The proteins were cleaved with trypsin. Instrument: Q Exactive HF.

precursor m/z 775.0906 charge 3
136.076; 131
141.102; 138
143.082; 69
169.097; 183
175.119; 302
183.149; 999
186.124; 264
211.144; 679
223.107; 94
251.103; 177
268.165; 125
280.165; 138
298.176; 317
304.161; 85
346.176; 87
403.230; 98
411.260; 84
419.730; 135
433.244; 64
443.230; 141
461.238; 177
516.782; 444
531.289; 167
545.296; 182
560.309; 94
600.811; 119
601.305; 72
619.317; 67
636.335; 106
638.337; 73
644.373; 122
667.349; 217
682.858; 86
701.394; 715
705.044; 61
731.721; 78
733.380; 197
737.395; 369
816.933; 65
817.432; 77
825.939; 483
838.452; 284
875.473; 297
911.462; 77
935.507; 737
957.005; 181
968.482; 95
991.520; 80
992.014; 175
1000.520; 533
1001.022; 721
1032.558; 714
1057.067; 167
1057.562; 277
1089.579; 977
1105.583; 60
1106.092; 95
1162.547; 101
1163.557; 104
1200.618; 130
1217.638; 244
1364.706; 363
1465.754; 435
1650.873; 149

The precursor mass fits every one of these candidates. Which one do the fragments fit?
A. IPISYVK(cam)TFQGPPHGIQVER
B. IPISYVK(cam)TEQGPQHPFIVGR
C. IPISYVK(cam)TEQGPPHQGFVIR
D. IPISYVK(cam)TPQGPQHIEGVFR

IPISYVK(cam)TFQGPPHGIQVER (A).

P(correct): 90%
Fragment ions: 175.119 -> y1; 304.161 -> y2; 403.230 -> y3; 531.289 -> y4; 644.373 -> y5; 701.394 -> y6; 838.452 -> y7; 419.730 -> y7^2; 935.507 -> y8; 1032.558 -> y9; 516.782 -> y9^2; 1089.579 -> y10; 545.296 -> y10^2; 1217.638 -> y11; 1364.706 -> y12; 682.858 -> y12^2; 1465.754 -> y13; 733.380 -> y13^2; 1650.873 -> y14; 825.939 -> y14^2; 875.473 -> y15^2; 957.005 -> y16^2; 1000.520 -> y17^2; 667.349 -> y17^3; 1057.067 -> y18^2; 705.044 -> y18^3; 1105.583 -> y19^2; 737.395 -> y19^3; 211.144 -> b2; 411.260 -> b4; 1200.618 -> y11-17; 600.811 -> y11-17^2; 816.933 -> y14-18^2; 817.432 -> y14-17^2; 991.520 -> y17-18^2; 992.014 -> y17-17^2; 183.149 -> a2; 223.107 -> internal-SY-28; 251.103 -> internal-SY; 280.165 -> internal-PIS-18; 298.176 -> internal-PIS; 461.238 -> internal-PISY; 560.309 -> internal-PISYV; 136.076 -> Y immonium; 1001.022 -> y17^2+i; 1057.562 -> y18^2+i; 1106.092 -> y19^2+i